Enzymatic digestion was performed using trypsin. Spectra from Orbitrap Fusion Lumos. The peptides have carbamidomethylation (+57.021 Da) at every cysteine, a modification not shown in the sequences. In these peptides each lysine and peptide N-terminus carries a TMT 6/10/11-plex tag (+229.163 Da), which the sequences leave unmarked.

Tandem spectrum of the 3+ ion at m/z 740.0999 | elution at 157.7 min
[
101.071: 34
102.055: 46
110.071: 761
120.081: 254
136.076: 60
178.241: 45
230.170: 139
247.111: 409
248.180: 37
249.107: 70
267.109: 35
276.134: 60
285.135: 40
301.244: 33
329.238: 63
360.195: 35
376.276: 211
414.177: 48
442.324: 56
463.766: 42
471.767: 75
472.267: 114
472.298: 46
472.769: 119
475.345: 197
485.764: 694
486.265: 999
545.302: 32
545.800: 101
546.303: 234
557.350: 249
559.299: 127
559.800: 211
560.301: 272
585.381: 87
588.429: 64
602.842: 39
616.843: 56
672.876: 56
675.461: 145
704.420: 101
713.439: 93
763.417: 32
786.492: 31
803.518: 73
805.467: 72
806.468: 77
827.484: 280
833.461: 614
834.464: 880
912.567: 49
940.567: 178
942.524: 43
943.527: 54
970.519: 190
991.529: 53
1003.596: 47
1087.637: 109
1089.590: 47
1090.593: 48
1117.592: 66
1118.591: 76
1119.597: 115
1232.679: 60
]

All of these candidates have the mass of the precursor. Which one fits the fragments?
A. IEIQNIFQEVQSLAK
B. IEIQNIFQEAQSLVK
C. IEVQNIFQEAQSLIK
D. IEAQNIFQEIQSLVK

B fits best. Count of matched b and y ions: 8 for A, 12 for B, 2 for C and 6 for D.

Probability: 99%
Ion assignments: 376.276 y1, 475.345 y2, 588.429 y3, 675.461 y4, 803.518 y5, 1003.596 y7, 472.298 b2, 585.381 b3, 713.439 b4, 827.484 b5, 940.567 b6, 1087.637 b7, 786.492 y5-NH3, 912.567 a6, 101.071 immonium Q, 102.055 immonium E, 120.081 immonium F, 230.170 whole tag